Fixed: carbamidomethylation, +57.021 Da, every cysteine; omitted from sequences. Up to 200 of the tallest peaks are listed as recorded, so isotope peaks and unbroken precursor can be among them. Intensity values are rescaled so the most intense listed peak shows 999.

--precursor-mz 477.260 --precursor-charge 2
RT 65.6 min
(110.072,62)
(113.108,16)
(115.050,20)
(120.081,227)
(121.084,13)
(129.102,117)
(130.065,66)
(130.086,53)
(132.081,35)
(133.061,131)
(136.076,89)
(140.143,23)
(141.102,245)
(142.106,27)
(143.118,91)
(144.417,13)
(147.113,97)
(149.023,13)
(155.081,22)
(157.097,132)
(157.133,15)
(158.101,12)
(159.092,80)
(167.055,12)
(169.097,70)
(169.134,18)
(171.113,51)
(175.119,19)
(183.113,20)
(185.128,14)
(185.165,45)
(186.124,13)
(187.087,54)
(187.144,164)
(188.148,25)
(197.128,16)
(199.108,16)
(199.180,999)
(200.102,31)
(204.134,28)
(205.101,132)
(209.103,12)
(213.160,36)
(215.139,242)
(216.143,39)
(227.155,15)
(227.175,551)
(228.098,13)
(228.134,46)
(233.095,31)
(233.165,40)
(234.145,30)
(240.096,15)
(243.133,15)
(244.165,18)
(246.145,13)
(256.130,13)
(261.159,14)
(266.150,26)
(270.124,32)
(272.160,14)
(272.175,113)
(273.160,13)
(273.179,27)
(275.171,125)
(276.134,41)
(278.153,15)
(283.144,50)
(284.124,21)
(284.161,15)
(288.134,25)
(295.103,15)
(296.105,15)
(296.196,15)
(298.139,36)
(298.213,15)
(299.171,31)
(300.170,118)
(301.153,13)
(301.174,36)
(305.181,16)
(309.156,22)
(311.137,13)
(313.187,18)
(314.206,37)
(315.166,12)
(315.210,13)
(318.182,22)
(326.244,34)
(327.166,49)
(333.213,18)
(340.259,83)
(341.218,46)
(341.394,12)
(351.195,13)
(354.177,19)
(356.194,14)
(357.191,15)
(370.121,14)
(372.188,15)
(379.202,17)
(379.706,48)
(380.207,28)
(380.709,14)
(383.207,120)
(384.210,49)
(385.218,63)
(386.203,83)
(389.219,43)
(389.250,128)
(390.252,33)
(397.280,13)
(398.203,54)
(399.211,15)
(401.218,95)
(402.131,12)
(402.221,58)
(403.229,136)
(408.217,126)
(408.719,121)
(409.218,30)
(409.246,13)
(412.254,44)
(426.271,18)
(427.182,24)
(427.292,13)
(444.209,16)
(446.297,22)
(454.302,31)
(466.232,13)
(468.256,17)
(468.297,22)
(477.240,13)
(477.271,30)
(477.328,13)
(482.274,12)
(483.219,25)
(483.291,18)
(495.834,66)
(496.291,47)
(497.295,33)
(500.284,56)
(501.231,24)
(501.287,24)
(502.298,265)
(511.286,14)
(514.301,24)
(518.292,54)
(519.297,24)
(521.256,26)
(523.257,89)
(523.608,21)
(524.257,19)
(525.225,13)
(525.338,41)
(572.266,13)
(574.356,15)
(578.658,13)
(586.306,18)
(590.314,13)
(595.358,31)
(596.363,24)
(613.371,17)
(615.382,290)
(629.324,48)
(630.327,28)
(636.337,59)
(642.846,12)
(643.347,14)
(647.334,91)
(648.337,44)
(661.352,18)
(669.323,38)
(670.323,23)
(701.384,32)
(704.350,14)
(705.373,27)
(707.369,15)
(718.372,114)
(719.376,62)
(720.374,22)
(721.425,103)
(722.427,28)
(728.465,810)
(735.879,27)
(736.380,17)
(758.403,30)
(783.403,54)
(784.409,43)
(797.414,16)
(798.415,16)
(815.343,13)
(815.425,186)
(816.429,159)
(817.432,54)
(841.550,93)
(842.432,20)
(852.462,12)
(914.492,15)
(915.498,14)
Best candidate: GLFLGSTMK
Posterior probability: 90%
Chemical formula: C43H72N10O12S
Bonds covered: 7 of 8
Protein: ABC (ATP binding cassette) 1 protein (A0A0F7SNF0)
Protein's organism: Phaffia rhodozyma
Order not shown by the fragments: G1-L2
Labelled peaks:
m/z 120.081: Imm-F
m/z 121.084: Imm-F 13C
m/z 129.102: y1-H2O
m/z 130.086: y1-NH3
m/z 143.118: a2
m/z 147.113: y1
m/z 171.113: b2
m/z 278.153: y2
m/z 300.170: b3-H2O
m/z 301.174: b3-H2O 13C
m/z 318.182: b3
m/z 379.202: y3
m/z 466.232: y4
m/z 468.256: p-H2O++
m/z 523.257: y5
m/z 524.257: y5 13C
m/z 636.337: y6
m/z 783.403: y7
m/z 784.409: y7 13C
Apparently also in the isolation window: IILLVQAGK (2+), giving y2 204.134, b2 227.175, y3 275.171, b3 340.259, y4 403.229, y5 502.298, y6 615.382, y7 728.465, y8 841.550

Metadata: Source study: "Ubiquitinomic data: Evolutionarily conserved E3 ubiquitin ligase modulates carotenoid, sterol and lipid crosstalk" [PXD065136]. The sample is from Phaffia rhodozyma. Conditions of this sample: strain: CBS 6938; material: cells; time: 12 h culture; extract: K-ε-GG ubiquitin remnant peptide enrichment. Protease: trypsin. MS/MS on Q Exactive HF-X, fragmentation by HCD.